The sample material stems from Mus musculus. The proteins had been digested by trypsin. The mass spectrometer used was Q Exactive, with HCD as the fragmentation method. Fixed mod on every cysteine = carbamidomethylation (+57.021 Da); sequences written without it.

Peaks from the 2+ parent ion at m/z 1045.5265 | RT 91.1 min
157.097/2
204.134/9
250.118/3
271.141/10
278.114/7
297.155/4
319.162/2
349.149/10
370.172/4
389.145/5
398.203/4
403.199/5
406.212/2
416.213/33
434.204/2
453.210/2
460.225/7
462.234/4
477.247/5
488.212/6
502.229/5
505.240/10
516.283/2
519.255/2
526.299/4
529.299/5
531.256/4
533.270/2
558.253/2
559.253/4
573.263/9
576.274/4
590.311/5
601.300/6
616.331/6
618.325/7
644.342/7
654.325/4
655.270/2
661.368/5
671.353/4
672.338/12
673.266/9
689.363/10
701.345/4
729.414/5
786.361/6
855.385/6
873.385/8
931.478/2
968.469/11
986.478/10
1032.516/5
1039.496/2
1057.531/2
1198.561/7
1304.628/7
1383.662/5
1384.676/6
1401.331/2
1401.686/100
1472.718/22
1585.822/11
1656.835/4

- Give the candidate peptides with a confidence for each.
  GVNYALAPGSQTSDLSLPDGK
How sure: 99%
Close rivals: nothing close

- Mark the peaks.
  b2 157.097; y2 204.134; int. NY-28 250.118; b3 271.141; int. NY 278.114; y3 319.162; int. NYA 349.149; int. PGSQ 370.172; y4-18 398.203; y4 416.213; b4 434.204; int. NYAL 462.234; a5 477.247; b5-17 488.212; b5 505.240; y5 529.299; int. PGSQTS 558.253; b6-17 601.300; y6 616.331; b6 618.325; a7 661.368; b7-18 671.353; b7-17 672.338; b7 689.363; y14^2 701.345; y7 729.414; y9 931.478; y10 1032.516; y13 1304.628; y14-18 1383.662; y14-18+i 1384.676; y14 1401.686; y15 1472.718; y16 1585.822; y17 1656.835

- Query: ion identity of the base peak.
  The peak at m/z 1401.686 is the ion y14, which here means the last 14 residues (PGSQTSDLSLPDGK), charge 1+.

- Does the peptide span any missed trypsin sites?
  There are none.